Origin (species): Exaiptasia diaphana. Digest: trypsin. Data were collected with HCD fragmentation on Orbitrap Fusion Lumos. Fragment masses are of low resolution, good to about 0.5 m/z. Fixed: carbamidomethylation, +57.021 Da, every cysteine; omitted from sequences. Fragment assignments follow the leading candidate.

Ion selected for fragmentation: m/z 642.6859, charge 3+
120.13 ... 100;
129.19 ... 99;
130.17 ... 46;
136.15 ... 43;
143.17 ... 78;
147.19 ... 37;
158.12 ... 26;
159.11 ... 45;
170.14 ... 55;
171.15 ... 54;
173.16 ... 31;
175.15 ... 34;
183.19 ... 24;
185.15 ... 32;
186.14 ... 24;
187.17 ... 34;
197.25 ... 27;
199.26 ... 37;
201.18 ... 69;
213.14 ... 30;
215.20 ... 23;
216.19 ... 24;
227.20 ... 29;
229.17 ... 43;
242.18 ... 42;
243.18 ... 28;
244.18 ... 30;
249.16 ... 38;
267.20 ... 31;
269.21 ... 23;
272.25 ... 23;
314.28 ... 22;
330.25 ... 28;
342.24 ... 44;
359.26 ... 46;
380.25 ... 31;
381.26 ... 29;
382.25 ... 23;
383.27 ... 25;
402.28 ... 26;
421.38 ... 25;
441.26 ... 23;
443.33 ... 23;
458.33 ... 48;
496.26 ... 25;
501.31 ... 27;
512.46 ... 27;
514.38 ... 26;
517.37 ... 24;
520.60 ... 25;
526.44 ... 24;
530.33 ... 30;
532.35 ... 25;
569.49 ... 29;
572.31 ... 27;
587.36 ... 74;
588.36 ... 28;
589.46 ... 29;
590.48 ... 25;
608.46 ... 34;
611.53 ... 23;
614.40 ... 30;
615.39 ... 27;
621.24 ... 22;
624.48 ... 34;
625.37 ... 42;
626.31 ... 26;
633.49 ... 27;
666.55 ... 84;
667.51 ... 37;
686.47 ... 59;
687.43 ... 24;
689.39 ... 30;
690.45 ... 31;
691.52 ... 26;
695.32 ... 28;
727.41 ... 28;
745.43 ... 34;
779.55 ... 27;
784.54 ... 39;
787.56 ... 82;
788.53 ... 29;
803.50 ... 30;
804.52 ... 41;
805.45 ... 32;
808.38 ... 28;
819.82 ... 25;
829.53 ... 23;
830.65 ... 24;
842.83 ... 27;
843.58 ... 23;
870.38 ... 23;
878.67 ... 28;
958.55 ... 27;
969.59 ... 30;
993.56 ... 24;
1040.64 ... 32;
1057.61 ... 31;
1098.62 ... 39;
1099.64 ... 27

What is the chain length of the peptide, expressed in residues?
It has 18 residues.

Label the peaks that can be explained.
ion	m/z
y1 +R	175.15
y3 +PS	359.26
y4 +V	458.33
y5 +E	587.36
y6 +V	686.47
y7 +T	787.56
y16++	878.67
b3 +GLA	242.18
b10	1040.64
b15++	784.54
y1-NH3	158.12
y2-H2O	244.18
y4-NH3	441.26
a2	143.17
immonium W	159.11
y5 iso1	588.36
y6 iso1	687.43
y7 iso1	788.53

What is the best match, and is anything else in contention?
GLAAGWKLDQVTVEVPSR, very high